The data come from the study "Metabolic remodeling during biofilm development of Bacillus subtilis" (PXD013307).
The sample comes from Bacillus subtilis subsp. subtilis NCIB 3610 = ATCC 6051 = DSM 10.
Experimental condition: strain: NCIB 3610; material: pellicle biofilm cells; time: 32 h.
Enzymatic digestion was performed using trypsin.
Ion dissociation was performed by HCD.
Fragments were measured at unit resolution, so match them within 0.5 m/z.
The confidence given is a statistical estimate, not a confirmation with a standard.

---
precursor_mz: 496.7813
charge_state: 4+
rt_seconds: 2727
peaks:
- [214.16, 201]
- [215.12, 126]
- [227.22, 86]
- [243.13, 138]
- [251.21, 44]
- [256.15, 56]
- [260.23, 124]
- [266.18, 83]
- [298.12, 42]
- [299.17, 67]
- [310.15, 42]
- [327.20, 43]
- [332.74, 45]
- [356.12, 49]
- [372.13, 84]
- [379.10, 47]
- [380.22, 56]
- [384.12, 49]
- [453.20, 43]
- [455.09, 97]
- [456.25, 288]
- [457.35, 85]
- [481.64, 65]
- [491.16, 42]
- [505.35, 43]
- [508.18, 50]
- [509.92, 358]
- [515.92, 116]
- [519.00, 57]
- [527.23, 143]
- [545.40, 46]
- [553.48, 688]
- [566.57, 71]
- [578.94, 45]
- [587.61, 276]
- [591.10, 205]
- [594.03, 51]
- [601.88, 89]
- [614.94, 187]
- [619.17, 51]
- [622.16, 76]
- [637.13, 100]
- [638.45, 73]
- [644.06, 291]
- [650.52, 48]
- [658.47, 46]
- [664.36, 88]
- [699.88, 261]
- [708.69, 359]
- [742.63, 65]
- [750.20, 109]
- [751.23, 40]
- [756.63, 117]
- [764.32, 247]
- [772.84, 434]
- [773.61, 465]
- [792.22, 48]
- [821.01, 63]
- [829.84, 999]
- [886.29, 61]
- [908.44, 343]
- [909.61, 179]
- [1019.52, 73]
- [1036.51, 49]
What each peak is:
260.23	y2
456.25	y4
527.23	y5
664.36	y6
332.74	y6²⁺
908.44	y8
1036.51	y9
519.00	y9²⁺
644.06	y11²⁺
708.69	y12²⁺
772.84	y13²⁺
515.92	y13³⁺
829.84	y14²⁺
553.48	y14³⁺
591.10	y15³⁺
614.94	y16³⁺
214.16	b3
327.20	b4
243.13	y2-NH3
587.61	y10²⁺ or b11²⁺
457.35	y4 M+1
909.61	y8 M+1
Ranked matches: {"AAAIIEELHQPFHAPVIK": "99%"}
Modifications: none
Calculated mass: 1983.0942 Da
Precursor error: +1.0 ppm
Source protein: UDP-glucose 6-dehydrogenase TuaD (tuaD, O32271)
Residues: 178-195
Residues the ladder does not order: L8-H9, P11-F12, P15-V16, I17-K18